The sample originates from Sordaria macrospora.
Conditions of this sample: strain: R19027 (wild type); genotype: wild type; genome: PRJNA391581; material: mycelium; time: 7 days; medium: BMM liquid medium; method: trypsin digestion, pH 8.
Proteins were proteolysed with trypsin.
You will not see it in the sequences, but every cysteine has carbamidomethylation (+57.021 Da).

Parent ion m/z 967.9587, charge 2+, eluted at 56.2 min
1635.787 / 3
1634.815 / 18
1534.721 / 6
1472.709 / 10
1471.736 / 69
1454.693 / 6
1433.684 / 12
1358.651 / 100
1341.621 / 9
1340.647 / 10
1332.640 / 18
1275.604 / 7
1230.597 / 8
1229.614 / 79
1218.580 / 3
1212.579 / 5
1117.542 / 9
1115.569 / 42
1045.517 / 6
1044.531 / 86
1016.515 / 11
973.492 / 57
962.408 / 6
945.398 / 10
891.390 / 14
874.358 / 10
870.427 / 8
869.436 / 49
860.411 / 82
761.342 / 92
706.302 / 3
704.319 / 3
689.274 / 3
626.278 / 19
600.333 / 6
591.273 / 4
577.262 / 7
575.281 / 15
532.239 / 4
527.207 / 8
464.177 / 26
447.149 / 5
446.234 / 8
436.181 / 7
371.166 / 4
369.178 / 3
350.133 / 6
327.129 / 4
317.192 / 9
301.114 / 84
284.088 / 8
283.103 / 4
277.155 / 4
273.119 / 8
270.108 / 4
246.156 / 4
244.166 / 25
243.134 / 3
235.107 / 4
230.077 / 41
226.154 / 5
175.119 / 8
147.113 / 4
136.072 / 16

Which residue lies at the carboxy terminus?
R, that is, arginine.

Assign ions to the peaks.
175.12 [y_1 +R] | 246.16 [y_2 +A] | 317.19 [y_3 +A] | 446.23 [y_4 +E] | 575.28 [y_5 +E] | 704.32 [y_6 +E] | 761.34 [y_7 +G] | 860.41 [y_8 +V] | 973.49 [y_9 +I] | 1044.53 [y_10 +A] | 1115.57 [y_11 +A] | 1229.61 [y_12 +N] | 1358.65 [y_13 +E] | 1471.74 [y_14 +L] | 1634.82 [y_15 +Y] | 230.08 [b_2 +ND] | 301.11 [b_3 +A] | 464.18 [b_4 +Y] | 577.26 [b_5 +L] | 706.30 [b_6 +E] | 891.39 [b_8 +NA] | 1212.58 [y_12-NH3] | 1340.65 [y_13-H2O] | 1341.62 [y_13-NH3] | 283.10 [b_3-H2O] | 284.09 [b_3-NH3] | 447.15 [b_4-NH3] | 689.27 [b_6-NH3] | 874.36 [b_8-NH3] | 945.40 [b_9-NH3] | 273.12 [a_3] | 436.18 [a_4] | 235.11 [int. AY] | 243.13 [int. LE] | 277.16 [int. YL] | 350.13 [int. DAY]

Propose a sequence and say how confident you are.
NDAYLENAAIVGEEEAAR (confident)

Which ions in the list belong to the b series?
b2, b3, b4, b5, b6 and b8.

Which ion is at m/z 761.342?
m/z 761.342 is y_7: the last 7 residues (GEEEAAR), charge 1+.

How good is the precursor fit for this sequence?
The computed m/z is 967.9582; the error is therefore +0.6 ppm.